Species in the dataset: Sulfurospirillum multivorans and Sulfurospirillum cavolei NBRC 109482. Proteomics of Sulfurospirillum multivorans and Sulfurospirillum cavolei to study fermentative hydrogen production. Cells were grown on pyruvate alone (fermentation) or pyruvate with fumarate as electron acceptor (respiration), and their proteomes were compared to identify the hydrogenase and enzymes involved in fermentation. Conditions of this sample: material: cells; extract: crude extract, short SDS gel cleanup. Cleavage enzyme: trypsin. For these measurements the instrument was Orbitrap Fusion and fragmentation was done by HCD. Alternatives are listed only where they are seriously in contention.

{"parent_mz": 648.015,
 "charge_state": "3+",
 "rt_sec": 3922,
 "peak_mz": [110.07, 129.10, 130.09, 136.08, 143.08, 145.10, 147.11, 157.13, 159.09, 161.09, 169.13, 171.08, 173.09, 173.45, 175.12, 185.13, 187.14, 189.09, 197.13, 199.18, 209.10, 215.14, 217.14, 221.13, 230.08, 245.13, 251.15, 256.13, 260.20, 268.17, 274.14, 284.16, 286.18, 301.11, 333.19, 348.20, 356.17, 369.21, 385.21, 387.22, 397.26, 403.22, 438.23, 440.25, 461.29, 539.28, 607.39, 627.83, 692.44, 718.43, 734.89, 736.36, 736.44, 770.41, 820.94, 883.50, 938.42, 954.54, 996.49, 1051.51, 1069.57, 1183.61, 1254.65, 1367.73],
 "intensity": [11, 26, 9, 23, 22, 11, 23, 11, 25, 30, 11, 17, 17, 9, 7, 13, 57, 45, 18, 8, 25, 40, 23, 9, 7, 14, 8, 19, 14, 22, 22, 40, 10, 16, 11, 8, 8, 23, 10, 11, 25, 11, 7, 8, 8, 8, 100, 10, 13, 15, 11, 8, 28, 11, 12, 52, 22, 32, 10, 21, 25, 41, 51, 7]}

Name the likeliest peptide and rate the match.
STITATIANDAFEPLHLK
P(correct): 99%

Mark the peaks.
110.07 (Imm-H), 129.10 (y1-H2O), 130.09 (y1-NH3), 145.10 (int(TA-CO)), 147.11 (y1), 157.13 (int(IA-CO)), 161.09 (a2), 171.08 (b2-H2O), 173.09 (int(TA)), 185.13 (int(IA)), 187.14 (int(TI-CO)), 189.09 (b2), 197.13 (int(TI-H2O)), 215.14 (int(TI)), 230.08 (int(ND)), 251.15 (int(LH)), 256.13 (int(TAT-H2O)), 260.20 (y2), 268.17 (int(ITA-H2O)), 274.14 (int(TAT)), 284.16 (b3-H2O), 286.18 (int(ITA)), 301.11 (int(AND)), 348.20 (int(PLH)), 385.21 (b4-H2O), 387.22 (int(TITA)), 397.26 (y3), 403.22 (b4), 461.29 (int(PLHL)), 607.39 (y5), 627.83 (y11^2), 718.43 (y6-H2O), 734.89 (y13^2), 736.44 (y6), 770.41 (y14^2), 820.94 (y15^2), 883.50 (y7), 954.54 (y8), 1069.57 (y9), 1183.61 (y10), 1254.65 (y11), 1367.73 (y12)

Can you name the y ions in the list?
y1, y2, y3, y5, y6, y7, y8, y9, y10, y11, y12, y13, y14 and y15.

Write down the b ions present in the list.
b2 and b4.

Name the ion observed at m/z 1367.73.
The ion at m/z 1367.73 is y12, corresponding to the last 12 residues (IANDAFEPLHLK), charge 1+.